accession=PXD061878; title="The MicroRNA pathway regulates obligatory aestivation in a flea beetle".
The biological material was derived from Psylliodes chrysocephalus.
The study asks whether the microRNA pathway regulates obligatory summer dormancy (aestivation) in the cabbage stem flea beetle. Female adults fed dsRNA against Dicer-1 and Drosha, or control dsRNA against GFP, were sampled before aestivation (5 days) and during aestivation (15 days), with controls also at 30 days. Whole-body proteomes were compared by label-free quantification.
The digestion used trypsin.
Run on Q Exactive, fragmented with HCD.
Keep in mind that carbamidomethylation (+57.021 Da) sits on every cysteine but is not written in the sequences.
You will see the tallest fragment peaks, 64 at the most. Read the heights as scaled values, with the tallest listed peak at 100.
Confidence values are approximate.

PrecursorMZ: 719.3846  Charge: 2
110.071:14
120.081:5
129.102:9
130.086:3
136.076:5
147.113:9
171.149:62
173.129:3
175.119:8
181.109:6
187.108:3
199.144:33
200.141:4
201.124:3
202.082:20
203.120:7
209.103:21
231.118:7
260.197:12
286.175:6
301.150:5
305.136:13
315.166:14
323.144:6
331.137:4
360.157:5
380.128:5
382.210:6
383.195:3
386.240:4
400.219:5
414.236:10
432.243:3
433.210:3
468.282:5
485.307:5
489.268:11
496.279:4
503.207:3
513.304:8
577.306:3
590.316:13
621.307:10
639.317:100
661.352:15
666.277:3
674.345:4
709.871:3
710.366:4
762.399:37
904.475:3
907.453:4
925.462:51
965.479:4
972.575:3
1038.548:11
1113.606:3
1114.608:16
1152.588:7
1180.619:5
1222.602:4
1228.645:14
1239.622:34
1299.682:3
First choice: VVSNLYTATGGDLK
Probability: 99%
Mods: none; Monoisotopic mass: 1436.7511 Da; Error: +2.5 ppm; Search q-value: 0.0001; Organism: Psylliodes chrysocephalus; Neutral mass: 1436.755 Da
Peaks accounted for: 147.113 = y_1, 260.197 = y_2, 432.243 = y_4, 489.268 = y_5, 590.316 = y_6, 661.352 = y_7, 762.399 = y_8, 925.462 = y_9, 1038.548 = y_10, 1152.588 = y_11, 1239.622 = y_12, 199.144 = b_2, 286.175 = b_3, 400.219 = b_4, 513.304 = b_5, 129.102 = y_1-H2O, 130.086 = y_1-NH3, 414.236 = y_4-H2O, 907.453 = y_9-H2O, 1222.602 = y_12-NH3, 382.210 = b_4-H2O, 383.195 = b_4-NH3, 496.279 = b_5-NH3, 171.149 = a_2, 485.307 = a_5, 187.108 = int(VS), 202.082 = int(SN), 301.150 = int(VSN), 315.166 = int(SNL), 136.076 = imm(Y)